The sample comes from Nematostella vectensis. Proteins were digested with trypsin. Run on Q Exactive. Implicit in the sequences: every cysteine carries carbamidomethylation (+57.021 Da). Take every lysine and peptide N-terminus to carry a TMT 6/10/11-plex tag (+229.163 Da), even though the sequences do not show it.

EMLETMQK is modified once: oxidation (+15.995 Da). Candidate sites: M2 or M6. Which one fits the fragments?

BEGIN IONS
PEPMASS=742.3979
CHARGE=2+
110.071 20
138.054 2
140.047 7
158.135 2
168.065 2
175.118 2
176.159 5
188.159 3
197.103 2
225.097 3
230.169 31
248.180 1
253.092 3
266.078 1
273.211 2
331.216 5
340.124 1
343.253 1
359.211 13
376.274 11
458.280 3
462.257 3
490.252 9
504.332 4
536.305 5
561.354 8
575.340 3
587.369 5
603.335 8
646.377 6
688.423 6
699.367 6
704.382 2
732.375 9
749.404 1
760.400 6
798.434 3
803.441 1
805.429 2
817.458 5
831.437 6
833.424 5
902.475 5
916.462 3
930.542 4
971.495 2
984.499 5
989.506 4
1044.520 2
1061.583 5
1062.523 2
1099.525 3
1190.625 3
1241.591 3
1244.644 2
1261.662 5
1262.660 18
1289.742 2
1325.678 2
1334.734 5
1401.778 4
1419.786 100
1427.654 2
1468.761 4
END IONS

The modified site is M6, giving EMLETM(+15.99)QK. M6 accounts for b2 at 490.252, b3 at 603.335 and b4 at 732.375, which M2 cannot do.

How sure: confident, 99%
Assignments:
376.274 y1
504.332 y2
359.211 b1
490.252 b2
603.335 b3
732.375 b4
833.424 b5
587.369 y3-CH4SO
817.458 y5-CH4SO
930.542 y6-CH4SO
1061.583 y7-CH4SO
916.462 b6-CH4SO
1044.520 b7-CH4SO
331.216 a1
462.257 a2
575.340 a3
704.382 a4
805.429 a5
230.169 whole tag